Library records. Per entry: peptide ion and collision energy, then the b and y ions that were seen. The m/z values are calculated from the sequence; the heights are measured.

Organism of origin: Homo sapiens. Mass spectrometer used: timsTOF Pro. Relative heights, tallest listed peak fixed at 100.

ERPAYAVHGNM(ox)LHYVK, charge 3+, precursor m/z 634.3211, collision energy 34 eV
246.181 : 48 y2;
286.151 : 44 b2;
344.674 : 52 b6^2;
409.245 : 19 y3;
454.241 : 29 b4;
462.738 : 46 b8^2;
489.247 : 63 y8^2;
491.249 : 29 b9^2;
546.303 : 73 y4;
548.270 : 82 b10^2;
557.777 : 43 y9^2;
607.311 : 67 y10^2;
617.304 : 42 b5;
621.788 : 24 b11^2;
642.830 : 40 y11^2;
659.388 : 15 y5;
678.330 : 42 b12^2;
688.341 : 77 b6;
724.361 : 29 y12^2;
746.859 : 38 b13^2;
787.410 : 100 b7;
806.423 : 13 y6;
808.406 : 28 y14^2;
828.391 : 18 b14^2;
877.925 : 37 b15^2;
920.466 : 5 y7;
924.469 : 12 b8;
977.487 : 26 y8;
1114.546 : 28 y9;
1355.652 : 15 b12

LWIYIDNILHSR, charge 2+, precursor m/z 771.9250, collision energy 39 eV
262.151 : 64 y2;
300.171 : 68 b2;
399.210 : 100 y3;
413.255 : 61 b3;
512.294 : 28 y4;
576.318 : 55 b4;
625.378 : 27 y5;
739.421 : 9 y6;
854.448 : 54 y7;
918.472 : 8 b7;
967.532 : 24 y8;
1031.556 : 13 b8;
1130.595 : 34 y9;
1243.679 : 15 y10;
1281.699 : 7 b10

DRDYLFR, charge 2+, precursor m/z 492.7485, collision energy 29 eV
272.135 : 100 b2;
322.187 : 54 y2;
387.162 : 17 b3;
435.271 : 9 y3;
550.226 : 46 b4;
598.335 : 68 y4;
663.310 : 28 b5;
713.362 : 68 y5;
810.378 : 8 b6

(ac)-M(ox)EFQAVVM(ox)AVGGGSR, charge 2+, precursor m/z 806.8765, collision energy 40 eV
190.053 : 28 b1;
319.096 : 89 b2;
319.172 : 32 y3;
376.194 : 27 y4;
433.215 : 79 y5;
466.164 : 41 b3;
532.284 : 56 y6;
594.223 : 53 b4;
603.321 : 36 y7;
665.260 : 100 b5;
750.356 : 65 y8;
764.328 : 24 b6;
849.425 : 60 y9;
863.397 : 14 b7;
948.493 : 49 y10;
1010.432 : 10 b8;
1019.530 : 34 y11;
1147.589 : 17 y12

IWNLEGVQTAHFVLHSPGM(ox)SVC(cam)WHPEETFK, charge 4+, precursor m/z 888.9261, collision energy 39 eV
294.181 : 38 y2;
300.171 : 57 b2;
375.687 : 57 y6^2;
395.229 : 99 y3;
414.214 : 100 b3;
444.217 : 52 y7^2;
524.271 : 66 y4;
527.298 : 23 b4;
617.271 : 39 y9^2;
653.314 : 24 y5;
656.340 : 37 b5;
698.854 : 18 b12^2;
713.362 : 8 b6;
750.367 : 38 y6;
812.430 : 40 b7;
860.877 : 59 y14^2;
887.426 : 39 y7;
904.393 : 39 y15^2;
916.976 : 21 b16^2;
972.922 : 26 y16^2;
1041.536 : 19 b9;
1067.531 : 35 b19^2;
1073.505 : 50 y8;
1152.532 : 44 y19^2;
1221.062 : 25 y20^2;
1240.596 : 40 b22^2;
1249.632 : 13 b11;
1307.104 : 41 y22^2;
1332.604 : 7 y10;
1371.134 : 33 y23^2;
1449.179 : 43 y25^2;
1513.700 : 30 y26^2;
1623.693 : 7 y13

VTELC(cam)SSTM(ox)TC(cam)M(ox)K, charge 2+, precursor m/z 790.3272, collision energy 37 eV
330.166 : 73 b3;
443.250 : 100 b4;
454.179 : 49 y3;
555.227 : 60 y4;
603.281 : 42 b5;
690.313 : 44 b6;
702.262 : 67 y5;
803.310 : 10 y6;
890.342 : 73 y7;
977.374 : 50 y8;
1126.475 : 21 b10;
1137.404 : 12 y9;
1480.579 : 52 y12

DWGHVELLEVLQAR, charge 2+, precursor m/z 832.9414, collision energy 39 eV
246.156 : 59 y2;
374.215 : 30 y3;
487.299 : 34 y4;
496.194 : 100 b4;
586.367 : 55 y5;
595.262 : 34 b5;
715.410 : 66 y6;
724.305 : 57 b6;
828.494 : 77 y7;
837.389 : 50 b7;
941.578 : 11 y8;
950.473 : 17 b8;
1070.620 : 36 y9;
1079.516 : 23 b9;
1169.689 : 33 y10;
1178.584 : 36 b10;
1291.668 : 41 b11;
1306.748 : 5 y11;
1363.769 : 28 y12

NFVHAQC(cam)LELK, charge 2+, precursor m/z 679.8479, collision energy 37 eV
260.197 : 89 y2;
262.119 : 50 b2;
361.187 : 63 b3;
389.239 : 65 y3;
498.246 : 85 b4;
502.324 : 100 y4;
569.283 : 64 b5;
662.354 : 73 y5;
697.342 : 73 b6;
790.413 : 60 y6;
857.372 : 68 b7;
861.450 : 50 y7;
970.456 : 32 b8;
998.509 : 46 y8;
1097.577 : 64 y9;
1099.499 : 37 b9;
1212.583 : 42 b10